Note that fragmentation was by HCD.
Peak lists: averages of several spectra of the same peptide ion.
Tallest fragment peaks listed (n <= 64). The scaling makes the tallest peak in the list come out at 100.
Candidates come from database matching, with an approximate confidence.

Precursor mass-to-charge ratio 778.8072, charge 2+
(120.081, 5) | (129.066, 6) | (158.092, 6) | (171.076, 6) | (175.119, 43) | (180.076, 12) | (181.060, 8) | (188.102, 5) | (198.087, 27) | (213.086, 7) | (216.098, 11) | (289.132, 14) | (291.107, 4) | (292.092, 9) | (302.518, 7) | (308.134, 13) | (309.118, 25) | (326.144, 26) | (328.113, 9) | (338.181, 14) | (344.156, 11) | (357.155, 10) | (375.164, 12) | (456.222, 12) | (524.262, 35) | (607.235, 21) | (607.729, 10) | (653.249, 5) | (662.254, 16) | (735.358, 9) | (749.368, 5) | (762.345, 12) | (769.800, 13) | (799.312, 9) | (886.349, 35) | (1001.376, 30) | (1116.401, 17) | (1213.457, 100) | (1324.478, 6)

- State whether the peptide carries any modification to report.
  Yes, carbamidomethylation on C8.

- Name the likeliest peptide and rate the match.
  1. QSQPDDSC[Carbamidomethyl]DWYR (firm, 99%)

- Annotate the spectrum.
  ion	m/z
y(1)-NH3	158.092
y(1)	175.119
a(2)	188.102
b(2)-H2O	198.087
internal-PD	213.086
b(2)	216.098
b(3)-H2O	326.144
internal-PDD	328.113
y(2)	338.181
b(3)	344.156
y(3)	524.262
y(9)²⁺	607.235
y(9)²⁺ iso1	607.729
b(6)-H2O	653.249
y(10)-H2O²⁺	662.254
prec-H2O²⁺	769.800
y(5)	799.312
y(6)	886.349
y(7)	1001.376
y(8)	1116.401
y(9)	1213.457
y(10)-NH3	1324.478

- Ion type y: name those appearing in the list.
  y1, y2, y3, y5, y6, y7, y8 and y9.

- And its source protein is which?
  Glucarate dehydratase (gudD, P0AES2), residues 165 to 176.

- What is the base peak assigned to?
  m/z 1213.457 = y(9); the last 9 residues (PDDSCDWYR), charge 1+.